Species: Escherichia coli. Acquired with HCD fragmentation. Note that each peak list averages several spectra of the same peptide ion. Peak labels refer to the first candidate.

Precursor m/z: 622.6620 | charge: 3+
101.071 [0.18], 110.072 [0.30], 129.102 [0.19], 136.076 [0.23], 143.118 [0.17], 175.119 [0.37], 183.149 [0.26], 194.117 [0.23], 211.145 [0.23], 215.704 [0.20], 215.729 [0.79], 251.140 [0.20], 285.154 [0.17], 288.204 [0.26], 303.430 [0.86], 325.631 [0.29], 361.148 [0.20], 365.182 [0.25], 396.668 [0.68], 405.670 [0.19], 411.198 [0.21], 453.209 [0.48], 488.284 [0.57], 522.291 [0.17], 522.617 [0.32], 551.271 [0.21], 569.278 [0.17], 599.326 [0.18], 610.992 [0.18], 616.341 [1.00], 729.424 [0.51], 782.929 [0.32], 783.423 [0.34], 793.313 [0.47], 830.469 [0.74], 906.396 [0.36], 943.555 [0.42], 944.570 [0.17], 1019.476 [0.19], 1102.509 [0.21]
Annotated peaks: 616.341 (y5); 830.469 (y7); 396.668 (b8-H2O^2); 488.284 (y4); 729.424 (y6); 453.209 (b9-H2O^2); 793.313 (b8-NH3); 943.555 (y8); 175.119 (y1); 906.396 (b9-NH3); 110.072 (imm. H); 325.631 (b6-H2O^2); 288.204 (y2); 361.148 (b7-H2O^2); 405.670 (b8^2); 1019.476 (b10-NH3); 101.071 (a1); 944.570 (y8+i); 569.278 (b11^2)
Potential peptides:
1) QEDSAHAALLTLQAELR (99%)
PTMs: none
Formula: C79H132N24O28
Monoisotopic mass: 1864.9643 Da
Intensity explained: 56%
Cleavages seen: 8 of 16
Order not fixed by the main ion series: Q1-A8, A14-E15